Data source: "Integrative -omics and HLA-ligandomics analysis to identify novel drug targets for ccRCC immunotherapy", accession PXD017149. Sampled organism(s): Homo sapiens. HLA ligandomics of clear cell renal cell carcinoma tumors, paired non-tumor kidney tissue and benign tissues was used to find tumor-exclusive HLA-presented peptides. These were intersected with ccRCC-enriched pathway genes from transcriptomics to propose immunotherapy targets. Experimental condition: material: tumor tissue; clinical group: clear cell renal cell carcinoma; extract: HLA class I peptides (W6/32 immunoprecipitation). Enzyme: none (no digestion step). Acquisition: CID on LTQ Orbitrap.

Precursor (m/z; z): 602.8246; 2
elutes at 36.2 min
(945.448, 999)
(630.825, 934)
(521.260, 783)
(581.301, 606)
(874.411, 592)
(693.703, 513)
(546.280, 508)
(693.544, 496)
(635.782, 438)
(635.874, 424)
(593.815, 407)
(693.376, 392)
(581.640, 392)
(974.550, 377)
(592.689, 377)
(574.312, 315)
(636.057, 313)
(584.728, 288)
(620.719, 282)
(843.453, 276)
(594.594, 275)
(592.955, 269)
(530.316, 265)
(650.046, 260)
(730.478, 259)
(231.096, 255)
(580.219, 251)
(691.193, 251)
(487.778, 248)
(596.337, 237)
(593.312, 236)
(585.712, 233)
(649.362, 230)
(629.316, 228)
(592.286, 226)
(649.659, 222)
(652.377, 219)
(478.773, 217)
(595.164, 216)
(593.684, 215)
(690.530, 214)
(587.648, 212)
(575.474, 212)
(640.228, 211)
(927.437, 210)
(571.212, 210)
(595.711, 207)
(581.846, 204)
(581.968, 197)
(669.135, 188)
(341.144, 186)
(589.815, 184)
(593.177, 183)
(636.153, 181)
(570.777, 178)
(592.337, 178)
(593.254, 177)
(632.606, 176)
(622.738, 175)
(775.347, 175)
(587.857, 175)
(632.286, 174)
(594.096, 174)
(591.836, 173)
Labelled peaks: 730.48 y7; 974.55 y9 +ED; 487.78 y9(2+); 231.10 b2 +TE; 775.35 b7; 874.41 b8 +V; 945.45 b9 +A; 478.77 y9-H2O(2+); 927.44 b9-H2O; 593.82 prec-H2O(2+)
Peptide call: TEEDKTAVAKL 99%
Modified residues: none; Chemical formula: C51H89N13O20; Theoretical neutral mass: 1203.6347 Da; Intensity explained: 20%; Bonds covered: 5 of 10; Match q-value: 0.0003; Organism: Homo sapiens; Measured neutral mass: 1203.635 Da; Order taken from the database: T1-E2, E3-D4, K5-A7, K10-L11